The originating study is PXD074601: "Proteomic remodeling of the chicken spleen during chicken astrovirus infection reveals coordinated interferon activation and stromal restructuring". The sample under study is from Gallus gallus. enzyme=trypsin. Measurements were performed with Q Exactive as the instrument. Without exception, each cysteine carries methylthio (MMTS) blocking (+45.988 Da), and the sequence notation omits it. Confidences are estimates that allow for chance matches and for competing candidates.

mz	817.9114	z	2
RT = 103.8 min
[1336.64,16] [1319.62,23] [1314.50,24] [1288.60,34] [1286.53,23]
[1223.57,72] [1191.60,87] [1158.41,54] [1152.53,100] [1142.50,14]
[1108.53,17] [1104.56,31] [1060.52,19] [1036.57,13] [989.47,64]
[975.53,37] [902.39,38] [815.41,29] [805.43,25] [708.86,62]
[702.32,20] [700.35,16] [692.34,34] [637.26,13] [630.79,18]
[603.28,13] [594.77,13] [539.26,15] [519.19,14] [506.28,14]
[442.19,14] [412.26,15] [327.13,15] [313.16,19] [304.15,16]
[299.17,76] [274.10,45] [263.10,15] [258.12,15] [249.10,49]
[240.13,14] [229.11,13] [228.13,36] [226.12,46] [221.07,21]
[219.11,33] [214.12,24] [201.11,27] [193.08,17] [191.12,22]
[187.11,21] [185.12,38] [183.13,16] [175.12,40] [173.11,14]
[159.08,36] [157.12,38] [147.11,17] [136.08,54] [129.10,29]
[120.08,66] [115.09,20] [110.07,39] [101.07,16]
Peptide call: ALNLAYSSIYSNYR (confident, 99%)
Chemical formula: C74H111N19O23 | Precursor mass error: -1.1 ppm | Matched intensity: 28% | Protein match: Cytoplasmic FMR1-interacting protein (CYFIP1, E1BW56) | Position in protein: 893-906 | Neutral mass: 1633.808 Da | Residues whose order the peaks leave open: A1-N3, S11-Y13
Peak assignments: immonium Y (136.08) | y(1) (175.12) | b(3) (299.17) | b(4) (412.26) | y(4) (539.26) | y(10)-H2O++ (603.28) | y(5) (702.32) | y(6) (815.41) | y(8) (989.47) | y(9) (1152.53) | y(10) (1223.57) | y(11)-NH3 (1319.62) | y(11) (1336.64)